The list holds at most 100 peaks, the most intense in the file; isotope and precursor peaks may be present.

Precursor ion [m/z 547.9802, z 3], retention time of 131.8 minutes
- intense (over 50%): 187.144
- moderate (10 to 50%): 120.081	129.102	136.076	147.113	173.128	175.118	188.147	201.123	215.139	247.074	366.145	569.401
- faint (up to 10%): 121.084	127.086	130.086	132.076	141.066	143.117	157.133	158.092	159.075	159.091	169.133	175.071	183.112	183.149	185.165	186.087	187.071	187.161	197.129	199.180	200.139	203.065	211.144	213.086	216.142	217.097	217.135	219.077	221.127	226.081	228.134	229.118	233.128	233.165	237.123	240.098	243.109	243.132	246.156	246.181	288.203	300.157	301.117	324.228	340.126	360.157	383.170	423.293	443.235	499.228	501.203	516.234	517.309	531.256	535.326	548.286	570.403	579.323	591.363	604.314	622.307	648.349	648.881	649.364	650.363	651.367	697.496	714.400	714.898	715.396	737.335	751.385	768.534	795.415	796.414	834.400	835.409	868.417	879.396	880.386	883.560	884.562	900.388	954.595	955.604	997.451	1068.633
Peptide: TLMDINADAKPILVK
Estimated confidence: 99%
Modified residues: none | Calculated monoisotopic mass: 1640.9171 Da | Explained intensity: 43% | Bonds covered: 11 of 14 | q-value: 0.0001 | Measured neutral mass: 1640.919 Da | Order taken from the database: T1-L2, P11-L13
Peaks accounted for:
| m/z | ion |
|---|---|
| 147.11 | y1 |
| 246.18 | y2 |
| 569.40 | y5 |
| 697.50 | y6 |
| 768.53 | y7 |
| 883.56 | y8 |
| 954.60 | y9 |
| 1068.63 | y10 |
| 591.36 | y11^2+ |
| 648.88 | y12^2+ |
| 714.40 | y13^2+ |
| 215.14 | b2 |
| 129.10 | y1-H2O |
| 130.09 | y1-NH3 |
| 197.13 | b2-H2O |
| 187.14 | a2 |
| 324.23 | internal PIL |
| 360.16 | internal LMD |
| 423.29 | internal PILV |
| 188.15 | a2 13C |
| 216.14 | b2 13C |
| 570.40 | y5 13C |
| 714.90 | y13^2+ 13C |
| 715.40 | y13^2+ 13C2 |
| 884.56 | y8 13C |
| 955.60 | y9 13C |

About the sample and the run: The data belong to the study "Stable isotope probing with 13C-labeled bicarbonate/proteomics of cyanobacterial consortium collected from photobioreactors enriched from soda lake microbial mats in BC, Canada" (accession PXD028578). Recorded for this sample: organism: cyanobacterial consortium (Candidatus Phormidium alkaliphilum with heterotrophic bacteria); material: cell pellet; treatment: 13C-bicarbonate (2% 13C); setting: stirred photobioreactor, 16:8 h light:dark. The proteins were cleaved with trypsin. Instrument and fragmentation method: Q Exactive, HCD.